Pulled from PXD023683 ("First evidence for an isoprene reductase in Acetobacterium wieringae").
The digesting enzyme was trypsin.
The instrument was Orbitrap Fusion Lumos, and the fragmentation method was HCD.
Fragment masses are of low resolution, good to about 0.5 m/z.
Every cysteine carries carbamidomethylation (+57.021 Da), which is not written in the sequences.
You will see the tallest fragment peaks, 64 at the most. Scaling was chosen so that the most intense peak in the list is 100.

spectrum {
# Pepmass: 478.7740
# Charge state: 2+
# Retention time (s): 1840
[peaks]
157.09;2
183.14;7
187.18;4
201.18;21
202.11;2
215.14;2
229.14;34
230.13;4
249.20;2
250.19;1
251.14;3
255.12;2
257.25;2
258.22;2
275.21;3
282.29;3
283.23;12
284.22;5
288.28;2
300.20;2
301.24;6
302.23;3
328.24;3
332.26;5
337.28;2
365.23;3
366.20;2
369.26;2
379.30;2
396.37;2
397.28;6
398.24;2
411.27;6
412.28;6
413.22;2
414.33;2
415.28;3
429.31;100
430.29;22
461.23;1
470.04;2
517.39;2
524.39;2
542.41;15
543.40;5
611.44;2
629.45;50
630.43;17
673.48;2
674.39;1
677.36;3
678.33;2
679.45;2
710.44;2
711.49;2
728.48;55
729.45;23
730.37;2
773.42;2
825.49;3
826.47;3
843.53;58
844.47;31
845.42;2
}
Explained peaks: 275.21 = y2 +QK, 332.26 = y3 +G, 429.31 = y4 +P, 542.41 = y5 +L, 629.45 = y6 +S, 728.48 = y7 +V, 843.53 = y8 +D, 229.14 = b2 +ID, 328.24 = b3 +V, 415.28 = b4 +S, 257.25 = y2-H2O, 258.22 = y2-NH3, 411.27 = y4-H2O, 412.28 = y4-NH3, 524.39 = y5-H2O, 711.49 = y7-NH3, 825.49 = y8-H2O, 826.47 = y8-NH3, 397.28 = b4-H2O, 201.18 = a2, 398.24 = b4-H2O M+1, 413.22 = y4-NH3 M+1, 430.29 = y4 M+1, 543.40 = y5 M+1, 630.43 = y6 M+1, 729.45 = y7 M+1, 844.47 = y8 M+1
Plausible peptides:
1) IDVSLPGQK	confident, 99%
Chemical formula: C42H73N11O14; Theoretical neutral mass: 955.5338 Da; Precursor error: -0.4 ppm; Share of listed intensity explained: 83%; Bonds covered: 7 of 8; Order not shown by the fragments: Q8-K9